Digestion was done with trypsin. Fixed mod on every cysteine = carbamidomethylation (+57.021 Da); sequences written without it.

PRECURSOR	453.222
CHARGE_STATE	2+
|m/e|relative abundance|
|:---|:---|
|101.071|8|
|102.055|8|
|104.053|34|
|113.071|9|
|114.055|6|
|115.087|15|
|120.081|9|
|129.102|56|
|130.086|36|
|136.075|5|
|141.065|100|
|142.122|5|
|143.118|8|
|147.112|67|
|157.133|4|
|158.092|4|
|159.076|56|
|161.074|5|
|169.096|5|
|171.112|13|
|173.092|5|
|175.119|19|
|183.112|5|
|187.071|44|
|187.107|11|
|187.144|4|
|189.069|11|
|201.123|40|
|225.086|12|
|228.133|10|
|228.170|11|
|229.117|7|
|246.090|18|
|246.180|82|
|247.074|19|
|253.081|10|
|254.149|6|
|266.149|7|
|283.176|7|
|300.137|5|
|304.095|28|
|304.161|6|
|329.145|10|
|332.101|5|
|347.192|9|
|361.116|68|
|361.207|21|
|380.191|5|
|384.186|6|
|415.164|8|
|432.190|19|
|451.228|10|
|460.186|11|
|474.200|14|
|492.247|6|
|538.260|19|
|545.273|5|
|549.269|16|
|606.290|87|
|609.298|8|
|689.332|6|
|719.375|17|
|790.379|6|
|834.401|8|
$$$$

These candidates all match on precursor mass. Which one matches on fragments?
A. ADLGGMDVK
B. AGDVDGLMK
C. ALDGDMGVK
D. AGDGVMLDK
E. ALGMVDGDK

A, namely ADLGGMDVK. b and y ions with a match: 9 for A, 2 for B, 5 for C, 2 for D and 2 for E.

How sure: 99%
Peak labels: 104.053 imm M, 129.102 y1-H2O, 130.086 y1-NH3, 147.112 y1, 159.076 a2, 187.071 b2, 228.133 internal LGG, 228.170 y2-H2O, 246.090 internal GGM, 246.180 y2, 304.095 internal GMD, 361.116 internal GGMD, 361.207 y3, 492.247 y4, 549.269 y5, 606.290 y6, 719.375 y7, 834.401 y8